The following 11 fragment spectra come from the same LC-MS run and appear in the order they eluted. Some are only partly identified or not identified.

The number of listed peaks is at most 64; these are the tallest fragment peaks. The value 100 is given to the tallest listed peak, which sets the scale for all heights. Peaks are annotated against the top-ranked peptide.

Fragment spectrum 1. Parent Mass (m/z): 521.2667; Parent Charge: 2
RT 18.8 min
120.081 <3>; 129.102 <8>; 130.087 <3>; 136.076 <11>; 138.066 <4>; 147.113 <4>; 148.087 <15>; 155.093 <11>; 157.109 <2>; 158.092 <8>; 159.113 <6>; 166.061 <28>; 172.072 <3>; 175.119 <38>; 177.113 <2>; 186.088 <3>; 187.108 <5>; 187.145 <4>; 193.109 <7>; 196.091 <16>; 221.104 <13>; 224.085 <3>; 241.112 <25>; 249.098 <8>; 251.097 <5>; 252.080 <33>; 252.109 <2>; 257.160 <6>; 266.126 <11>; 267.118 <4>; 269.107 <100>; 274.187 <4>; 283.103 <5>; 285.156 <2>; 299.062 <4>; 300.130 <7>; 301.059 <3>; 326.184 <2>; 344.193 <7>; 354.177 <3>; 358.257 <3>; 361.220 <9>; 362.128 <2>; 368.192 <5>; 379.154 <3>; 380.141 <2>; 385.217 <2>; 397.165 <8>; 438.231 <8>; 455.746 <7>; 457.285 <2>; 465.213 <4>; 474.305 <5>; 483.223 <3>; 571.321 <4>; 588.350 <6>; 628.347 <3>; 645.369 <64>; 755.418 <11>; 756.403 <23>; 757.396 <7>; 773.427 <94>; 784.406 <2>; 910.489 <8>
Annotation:
269.107,b2
773.427,y7
645.369,y6
175.119,y1
241.112,a2
756.403,y7-17
266.126,internal HQ
755.418,y7-18
361.220,y3
397.165,b3
910.489,y8
158.092,y1-17
300.130,internal QGN
455.746,y8^2+
344.193,y3-17
159.113,internal SV-28
257.160,y2-17
588.350,y5
251.097,b2-18
474.305,y4
187.108,internal SV
274.187,y2
571.321,y5-17
379.154,b3-18
186.088,internal QG
172.072,internal GN
628.347,y6-17
380.141,b3-17
157.109,y1-18
285.156,internal GNI
Putative peptide: MHQGNISVR (confidence 0.99)
Bonds covered: 8 of 8

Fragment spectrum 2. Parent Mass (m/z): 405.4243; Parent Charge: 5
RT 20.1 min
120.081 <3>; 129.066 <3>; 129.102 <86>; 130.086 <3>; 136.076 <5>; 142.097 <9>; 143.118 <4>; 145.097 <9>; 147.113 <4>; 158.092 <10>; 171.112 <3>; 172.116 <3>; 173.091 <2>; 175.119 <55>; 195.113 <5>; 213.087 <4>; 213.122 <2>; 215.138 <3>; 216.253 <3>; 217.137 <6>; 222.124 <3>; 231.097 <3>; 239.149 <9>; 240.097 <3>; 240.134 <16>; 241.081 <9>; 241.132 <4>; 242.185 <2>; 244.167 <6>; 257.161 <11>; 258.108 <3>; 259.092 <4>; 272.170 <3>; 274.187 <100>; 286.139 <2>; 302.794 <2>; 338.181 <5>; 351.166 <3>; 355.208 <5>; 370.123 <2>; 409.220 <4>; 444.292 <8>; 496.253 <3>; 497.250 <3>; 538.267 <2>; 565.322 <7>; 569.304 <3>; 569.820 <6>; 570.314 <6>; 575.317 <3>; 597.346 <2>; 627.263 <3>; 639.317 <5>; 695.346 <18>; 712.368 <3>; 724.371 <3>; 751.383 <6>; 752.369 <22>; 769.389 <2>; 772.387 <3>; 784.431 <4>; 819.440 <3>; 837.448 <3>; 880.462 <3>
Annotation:
274.187,y2
175.119,y1
257.161,y2-17
158.092,y1-17
444.292,y4
569.820,y11^2+
355.208,internal PTR
784.431,y8
286.139,internal DGI
242.185,b2
Putative peptide: IKEEEQKPTRPAGDGIVR (confidence 0.90)
Bonds covered: 6 of 17

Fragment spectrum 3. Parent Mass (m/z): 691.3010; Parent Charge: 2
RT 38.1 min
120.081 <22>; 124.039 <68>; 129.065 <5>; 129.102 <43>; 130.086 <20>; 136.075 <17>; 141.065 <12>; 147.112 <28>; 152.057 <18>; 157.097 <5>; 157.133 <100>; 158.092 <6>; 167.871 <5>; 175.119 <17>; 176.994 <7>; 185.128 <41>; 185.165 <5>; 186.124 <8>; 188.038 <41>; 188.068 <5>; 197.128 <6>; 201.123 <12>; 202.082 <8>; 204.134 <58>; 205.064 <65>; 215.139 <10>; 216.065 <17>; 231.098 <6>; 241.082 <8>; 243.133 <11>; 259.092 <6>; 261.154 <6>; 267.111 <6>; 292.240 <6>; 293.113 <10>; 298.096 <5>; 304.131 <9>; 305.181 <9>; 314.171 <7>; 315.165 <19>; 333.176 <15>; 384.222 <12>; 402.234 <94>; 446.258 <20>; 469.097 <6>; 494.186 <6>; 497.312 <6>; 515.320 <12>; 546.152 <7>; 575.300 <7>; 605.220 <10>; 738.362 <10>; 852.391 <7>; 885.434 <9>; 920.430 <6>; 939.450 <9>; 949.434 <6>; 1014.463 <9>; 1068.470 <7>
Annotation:
402.234,y4
205.064,b2
204.134,y2
129.102,y1-18
147.112,y1
130.086,y1-17
515.320,y5
384.222,y4-18
141.065,b2-64
305.181,y3
304.131,b3
885.434,y9-64
186.124,y2-18
949.434,y9
497.312,y5-18
Putative peptide: GM(+15.99)VEGM(+15.99)DDLPTGK (confidence 0.99)
Bonds covered: 8 of 12
Another precursor seems to contribute: ALEESNYELEGK (2+, m/z 691.33): b2 185.128, b3 314.171, y3 333.176, y4 446.258, y5 575.300, y6 738.362

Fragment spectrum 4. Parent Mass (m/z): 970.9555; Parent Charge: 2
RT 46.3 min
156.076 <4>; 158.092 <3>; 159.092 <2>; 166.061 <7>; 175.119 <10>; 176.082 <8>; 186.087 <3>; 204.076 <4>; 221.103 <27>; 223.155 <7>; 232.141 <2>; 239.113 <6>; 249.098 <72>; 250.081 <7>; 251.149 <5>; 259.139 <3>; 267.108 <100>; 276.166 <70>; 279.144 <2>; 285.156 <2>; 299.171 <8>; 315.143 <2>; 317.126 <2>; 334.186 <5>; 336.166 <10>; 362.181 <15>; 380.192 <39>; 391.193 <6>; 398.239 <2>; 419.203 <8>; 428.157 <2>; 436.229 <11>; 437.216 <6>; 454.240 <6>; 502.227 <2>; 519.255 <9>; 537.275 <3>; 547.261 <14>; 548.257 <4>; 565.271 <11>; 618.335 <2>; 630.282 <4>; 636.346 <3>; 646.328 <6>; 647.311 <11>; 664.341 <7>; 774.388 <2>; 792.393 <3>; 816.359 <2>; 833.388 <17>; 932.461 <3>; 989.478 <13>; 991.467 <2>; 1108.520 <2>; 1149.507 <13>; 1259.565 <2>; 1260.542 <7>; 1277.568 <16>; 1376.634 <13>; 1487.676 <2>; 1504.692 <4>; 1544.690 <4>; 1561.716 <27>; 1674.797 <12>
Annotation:
267.108,b2
249.098,b2-18
276.166,y2
380.192,b3
1561.716,y13
833.388,y6
1277.568,y10
362.181,b3-18
547.261,b5-18
1149.507,y9
1376.634,y11
989.478,y8
1674.797,y14
436.229,internal HIGQ
565.271,b5
647.311,y5
175.119,y1
519.255,y4
299.171,internal IGQ
419.203,b4-18
223.155,internal HI-28
664.341,b6
1260.542,y10-17
437.216,b4
239.113,a2
646.328,b6-18
391.193,y3
251.149,internal HI
1504.692,y12
630.282,y5-17
1544.690,y13-17
259.139,y2-17
537.275,a5
158.092,y1-17
186.087,internal GQ
636.346,a6
792.393,b7
932.461,y7
1487.676,y12-17
1108.520,b10
1259.565,y10-18
816.359,y6-17
774.388,b7-18
285.156,internal GQV
502.227,y4-17
398.239,internal IGQV
317.126,internal C(+57.02)GV
159.092,imm W
315.143,internal WQ
Putative peptide: EHIGQVQC(+57.02)GVWQQDTR (confidence 0.99)
Bonds covered: 14 of 15

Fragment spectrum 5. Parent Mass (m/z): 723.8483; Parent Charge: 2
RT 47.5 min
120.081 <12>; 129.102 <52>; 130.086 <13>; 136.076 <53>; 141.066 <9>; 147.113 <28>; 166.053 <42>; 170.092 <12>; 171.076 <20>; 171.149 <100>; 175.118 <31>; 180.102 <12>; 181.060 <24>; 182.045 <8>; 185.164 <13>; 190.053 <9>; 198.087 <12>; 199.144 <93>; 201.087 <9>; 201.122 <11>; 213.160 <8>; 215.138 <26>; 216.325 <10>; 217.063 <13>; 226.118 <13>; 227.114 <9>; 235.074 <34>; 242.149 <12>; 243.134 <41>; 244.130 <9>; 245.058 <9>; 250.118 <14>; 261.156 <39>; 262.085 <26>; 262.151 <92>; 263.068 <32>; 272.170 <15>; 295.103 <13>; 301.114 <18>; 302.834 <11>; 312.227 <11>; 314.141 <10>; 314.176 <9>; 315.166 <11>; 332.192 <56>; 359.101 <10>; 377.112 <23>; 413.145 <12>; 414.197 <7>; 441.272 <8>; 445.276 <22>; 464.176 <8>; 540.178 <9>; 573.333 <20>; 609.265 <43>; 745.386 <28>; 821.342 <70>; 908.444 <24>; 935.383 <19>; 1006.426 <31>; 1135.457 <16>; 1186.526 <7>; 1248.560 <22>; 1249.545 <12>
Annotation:
171.149,a2
199.144,b2
262.151,y2
821.342,y7
609.265,y5
1006.426,y9
175.118,y1
1248.560,y11
935.383,y8
1135.457,y10
312.227,b3
441.272,b4
Putative peptide: VVLEANPDMTDSR (confidence 0.99)
Bonds covered: 8 of 12

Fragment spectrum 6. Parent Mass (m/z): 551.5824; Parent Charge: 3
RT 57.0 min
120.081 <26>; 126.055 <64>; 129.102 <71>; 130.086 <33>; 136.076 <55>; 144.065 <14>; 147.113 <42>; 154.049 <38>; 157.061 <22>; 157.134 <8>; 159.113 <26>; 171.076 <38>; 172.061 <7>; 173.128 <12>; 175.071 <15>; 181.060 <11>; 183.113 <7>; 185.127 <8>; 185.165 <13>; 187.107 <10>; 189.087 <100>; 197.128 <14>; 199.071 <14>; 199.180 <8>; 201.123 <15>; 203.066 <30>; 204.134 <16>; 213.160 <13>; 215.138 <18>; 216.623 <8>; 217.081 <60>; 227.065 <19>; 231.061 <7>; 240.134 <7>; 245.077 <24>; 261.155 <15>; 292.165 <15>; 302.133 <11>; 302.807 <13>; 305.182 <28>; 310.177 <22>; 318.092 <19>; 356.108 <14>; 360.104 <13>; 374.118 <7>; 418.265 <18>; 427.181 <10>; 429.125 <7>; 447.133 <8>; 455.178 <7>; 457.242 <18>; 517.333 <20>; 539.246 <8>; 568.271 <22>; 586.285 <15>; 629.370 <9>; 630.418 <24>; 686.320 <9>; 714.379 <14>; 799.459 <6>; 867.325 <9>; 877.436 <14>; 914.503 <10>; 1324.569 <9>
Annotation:
189.087,a2
129.102,y1-18
217.081,b2
136.076,imm Y
147.113,y1
130.086,y1-17
120.081,imm F
310.177,y2
568.271,y4-18
318.092,internal SDD
457.242,y3
292.165,y2-18
586.285,y4
877.436,y6
199.071,b2-18
714.379,y5
360.104,internal DDE
447.133,internal SDDE
Putative peptide: SEISDDEYKEFYK (confidence 0.99)
Bonds covered: 7 of 12
Another precursor seems to contribute: EDEVIVLTGK (2+, m/z 551.80): y2 204.134, b2 245.077, y3 305.182, b3 374.118, y4 418.265, y5 517.333, y6 630.418

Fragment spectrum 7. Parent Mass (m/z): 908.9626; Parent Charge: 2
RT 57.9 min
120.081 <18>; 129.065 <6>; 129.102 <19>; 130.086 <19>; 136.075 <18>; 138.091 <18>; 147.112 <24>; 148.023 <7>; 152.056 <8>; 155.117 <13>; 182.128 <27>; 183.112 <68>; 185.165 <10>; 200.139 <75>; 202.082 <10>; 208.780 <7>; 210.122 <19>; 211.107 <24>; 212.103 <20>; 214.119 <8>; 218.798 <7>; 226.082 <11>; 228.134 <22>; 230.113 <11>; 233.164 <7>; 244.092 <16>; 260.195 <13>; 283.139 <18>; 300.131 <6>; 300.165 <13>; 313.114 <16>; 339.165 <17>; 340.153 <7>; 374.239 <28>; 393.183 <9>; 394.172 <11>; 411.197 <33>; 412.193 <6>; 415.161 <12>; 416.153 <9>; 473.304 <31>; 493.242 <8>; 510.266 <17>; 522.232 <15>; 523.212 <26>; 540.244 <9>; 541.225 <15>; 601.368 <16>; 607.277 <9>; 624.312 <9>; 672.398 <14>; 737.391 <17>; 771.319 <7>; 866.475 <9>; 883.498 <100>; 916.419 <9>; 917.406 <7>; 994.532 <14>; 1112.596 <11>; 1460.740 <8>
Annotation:
883.498,y8
200.139,a2
411.197,internal QPNA
473.304,y4
374.239,y3
211.107,b2-17
147.112,y1
228.134,b2
212.103,internal PN
129.102,y1-18
130.086,y1-17
210.122,b2-18
120.081,imm F
283.139,internal PNA
510.266,internal PNAQV
339.165,b3-18
244.092,internal EN
601.368,y5
541.225,b5-17
994.532,y9-17
672.398,y6
260.195,y2
1112.596,y10
230.113,internal TQ
226.082,internal EN-18
202.082,internal NS
916.419,b8-18
624.312,internal PNAQVN
540.244,b5-18
866.475,y8-17
1460.740,y13
214.119,internal VN
340.153,b3-17
917.406,b8-17
Putative peptide: QVENSFTQPNAQVNIK (confidence 0.99)
Bonds covered: 10 of 15

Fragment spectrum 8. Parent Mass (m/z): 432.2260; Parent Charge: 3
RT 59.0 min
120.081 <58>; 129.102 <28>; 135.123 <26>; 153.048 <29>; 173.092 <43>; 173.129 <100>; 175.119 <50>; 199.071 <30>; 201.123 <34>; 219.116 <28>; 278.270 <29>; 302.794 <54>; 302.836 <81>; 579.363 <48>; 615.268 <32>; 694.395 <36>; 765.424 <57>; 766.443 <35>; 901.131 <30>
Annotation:
765.424,y6
175.119,y1
579.363,y4
173.092,a2
694.395,y5
Putative peptide: AEESLADYLKR (confidence 0.90)
Bonds covered: 4 of 10

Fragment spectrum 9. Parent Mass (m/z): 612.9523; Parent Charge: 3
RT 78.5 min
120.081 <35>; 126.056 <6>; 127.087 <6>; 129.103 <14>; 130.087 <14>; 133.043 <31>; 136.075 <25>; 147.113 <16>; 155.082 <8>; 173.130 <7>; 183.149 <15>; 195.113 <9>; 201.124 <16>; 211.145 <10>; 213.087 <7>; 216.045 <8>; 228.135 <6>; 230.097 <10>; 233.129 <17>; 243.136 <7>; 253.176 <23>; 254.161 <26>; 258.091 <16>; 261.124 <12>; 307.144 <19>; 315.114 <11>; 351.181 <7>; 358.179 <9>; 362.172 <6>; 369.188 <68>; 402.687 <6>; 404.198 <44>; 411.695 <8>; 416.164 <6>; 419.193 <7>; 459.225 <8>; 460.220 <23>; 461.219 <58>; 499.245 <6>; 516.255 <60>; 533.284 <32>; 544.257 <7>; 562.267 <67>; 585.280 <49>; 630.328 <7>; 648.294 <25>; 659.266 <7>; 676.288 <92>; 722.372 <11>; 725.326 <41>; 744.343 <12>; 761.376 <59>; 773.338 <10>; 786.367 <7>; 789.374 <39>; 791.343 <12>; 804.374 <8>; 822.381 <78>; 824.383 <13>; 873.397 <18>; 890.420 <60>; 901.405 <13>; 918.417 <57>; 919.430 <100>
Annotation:
919.430,y7
918.417,b8
120.081,imm F
133.043,imm C(cam)
460.220,y7^2+
147.113,y1
129.103,y1-18
130.087,y1-17
791.343,y6
773.338,y6-18
Putative peptide: ENADPFMLKNC(+57.02)PSWK (confidence 0.60); or something else (confidence 0.40)

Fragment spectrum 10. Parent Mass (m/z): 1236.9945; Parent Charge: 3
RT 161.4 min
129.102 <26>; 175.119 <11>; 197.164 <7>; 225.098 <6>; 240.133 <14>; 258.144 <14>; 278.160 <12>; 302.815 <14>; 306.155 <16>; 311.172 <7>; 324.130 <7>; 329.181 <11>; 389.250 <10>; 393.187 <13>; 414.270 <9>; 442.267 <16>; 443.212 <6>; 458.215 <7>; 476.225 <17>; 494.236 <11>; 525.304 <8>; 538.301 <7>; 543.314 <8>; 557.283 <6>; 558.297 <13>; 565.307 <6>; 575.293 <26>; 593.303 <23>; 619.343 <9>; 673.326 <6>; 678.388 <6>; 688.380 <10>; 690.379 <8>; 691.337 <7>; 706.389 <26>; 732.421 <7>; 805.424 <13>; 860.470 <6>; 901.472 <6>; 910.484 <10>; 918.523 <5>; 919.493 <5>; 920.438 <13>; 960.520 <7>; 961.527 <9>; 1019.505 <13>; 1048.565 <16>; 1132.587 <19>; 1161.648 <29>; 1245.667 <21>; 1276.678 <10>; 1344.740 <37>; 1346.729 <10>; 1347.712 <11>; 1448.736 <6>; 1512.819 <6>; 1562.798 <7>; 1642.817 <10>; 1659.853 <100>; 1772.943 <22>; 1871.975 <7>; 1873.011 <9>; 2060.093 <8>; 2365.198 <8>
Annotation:
1659.853,y15
1344.740,b12
1161.648,y10
593.303,internal PAHSTV
1772.943,y16
1245.667,b11
1132.587,b10
1048.565,y9
306.155,internal PAH
442.267,b4
258.144,b2
240.133,b2-18
920.438,b8
805.424,b7
1019.505,b9
393.187,internal PAHS
175.119,y1
494.236,internal PAHST
329.181,b3
1347.712,y12
1276.678,y11
389.250,y3
910.484,b17-18^2+
1642.817,y15-17
961.527,y8
619.343,y5
414.270,a4
2365.198,y22
525.304,b5-18
2060.093,y19
543.314,b5
690.379,b6
311.172,b3-18
1562.798,y14
1871.975,y17
960.520,b18-17^2+
732.421,y6
443.212,internal DDVL
225.098,internal HS
1512.819,b14
860.470,y7
1448.736,y13
919.493,b17^2+
Putative peptide: KEALTFDDVLLVPAHSTVLPNTADLSTQLTETIR (confidence 0.99)
Bonds covered: 28 of 33

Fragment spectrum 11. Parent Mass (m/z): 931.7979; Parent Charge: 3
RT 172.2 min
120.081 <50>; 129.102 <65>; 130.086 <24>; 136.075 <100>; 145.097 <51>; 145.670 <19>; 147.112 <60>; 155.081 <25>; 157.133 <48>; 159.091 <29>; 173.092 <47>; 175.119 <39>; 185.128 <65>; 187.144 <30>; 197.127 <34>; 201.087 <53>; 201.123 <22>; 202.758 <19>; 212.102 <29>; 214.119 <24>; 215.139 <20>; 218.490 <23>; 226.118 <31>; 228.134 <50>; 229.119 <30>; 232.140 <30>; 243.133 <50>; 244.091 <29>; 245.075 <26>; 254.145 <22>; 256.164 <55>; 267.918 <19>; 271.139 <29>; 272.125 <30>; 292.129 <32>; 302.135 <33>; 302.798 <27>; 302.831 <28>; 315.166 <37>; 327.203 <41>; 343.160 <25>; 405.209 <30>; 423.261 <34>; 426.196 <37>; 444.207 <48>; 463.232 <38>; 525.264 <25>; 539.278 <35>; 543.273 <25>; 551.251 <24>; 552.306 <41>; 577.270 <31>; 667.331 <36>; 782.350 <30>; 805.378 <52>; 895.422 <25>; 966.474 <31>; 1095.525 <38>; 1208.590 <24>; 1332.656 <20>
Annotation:
136.075,imm Y
129.102,y1-18
147.112,y1
145.097,a2
444.207,b5
173.092,b2
552.306,y4
1095.525,y9
315.166,internal VQS
426.196,b5-18
667.331,y5
423.261,y3
302.135,b3
966.474,y8
782.350,y6
272.125,internal AEA
543.273,b6
343.160,internal AEAA
525.264,b6-18
155.081,b2-18
130.086,y1-17
1208.590,y10
Putative peptide: TAEAAVQSVIEDQATALEALDDEYLK (confidence 0.90)
Bonds covered: 12 of 25

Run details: The study covers Candida albicans and Proteus mirabilis HI4320. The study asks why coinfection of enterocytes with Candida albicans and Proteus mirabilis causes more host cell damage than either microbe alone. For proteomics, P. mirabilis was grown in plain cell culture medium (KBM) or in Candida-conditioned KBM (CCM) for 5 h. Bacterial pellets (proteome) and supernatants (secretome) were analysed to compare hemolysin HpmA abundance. Cleaved with trypsin. MS used: Q Exactive HF.